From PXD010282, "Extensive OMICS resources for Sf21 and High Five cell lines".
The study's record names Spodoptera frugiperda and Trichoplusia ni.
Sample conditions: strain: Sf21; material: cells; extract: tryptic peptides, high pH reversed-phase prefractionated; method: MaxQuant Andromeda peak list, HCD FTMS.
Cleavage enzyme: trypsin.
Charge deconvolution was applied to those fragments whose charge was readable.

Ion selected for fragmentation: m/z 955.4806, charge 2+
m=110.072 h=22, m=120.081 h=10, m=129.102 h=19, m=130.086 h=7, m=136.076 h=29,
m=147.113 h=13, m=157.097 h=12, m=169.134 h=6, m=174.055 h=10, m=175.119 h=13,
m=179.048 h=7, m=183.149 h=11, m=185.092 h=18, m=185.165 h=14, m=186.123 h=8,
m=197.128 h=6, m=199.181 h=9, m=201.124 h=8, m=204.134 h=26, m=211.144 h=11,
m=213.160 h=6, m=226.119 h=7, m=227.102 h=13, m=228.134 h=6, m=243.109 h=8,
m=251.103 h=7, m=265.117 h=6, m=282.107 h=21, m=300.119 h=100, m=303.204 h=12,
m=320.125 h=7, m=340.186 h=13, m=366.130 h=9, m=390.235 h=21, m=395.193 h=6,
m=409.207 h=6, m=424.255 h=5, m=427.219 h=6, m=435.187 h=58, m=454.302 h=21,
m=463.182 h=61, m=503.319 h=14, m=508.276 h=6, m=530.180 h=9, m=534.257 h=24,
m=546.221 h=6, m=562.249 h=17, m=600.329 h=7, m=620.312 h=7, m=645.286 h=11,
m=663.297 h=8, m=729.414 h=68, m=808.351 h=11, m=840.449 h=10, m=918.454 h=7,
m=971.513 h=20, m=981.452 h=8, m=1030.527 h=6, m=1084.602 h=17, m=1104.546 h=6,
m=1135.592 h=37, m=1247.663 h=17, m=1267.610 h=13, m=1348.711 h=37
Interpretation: PSDYVTYLNQPELSVGK
ID confidence: near certain
PTMs: none; Formula: C86H132N20O29; Calculated mass: 1908.9469 Da; Error: -0.1 ppm; Measured neutral mass: 1908.947 Da; Stretches of unproven order: P1-S2, N9-Q10, P11-E12
Interpreted peaks: 129.102: y1-18, 130.086: y1-17, 136.076: immonium Y, 147.113: y1, 157.097: a2, 185.092: b2, 186.123: y2-18, 201.124: internal VT, 204.134: y2, 226.119: internal QP, 227.102: internal PE, 228.134: internal LN, 243.109: internal NQ, 265.117: internal TY, 282.107: b3-18, 300.119: b3, 303.204: y3, 340.186: internal PEL, 366.130: internal SDY, 390.235: y4, 427.219: internal PELS, 435.187: a4, 463.182: b4, 503.319: y5, 534.257: a5, 562.249: b5, 645.286: b6-18, 663.297: b6, 729.414: y7, 808.351: b7-18, 840.449: y8-17, 971.513: y9, 1084.602: y10, 1247.663: y11, 1348.711: y12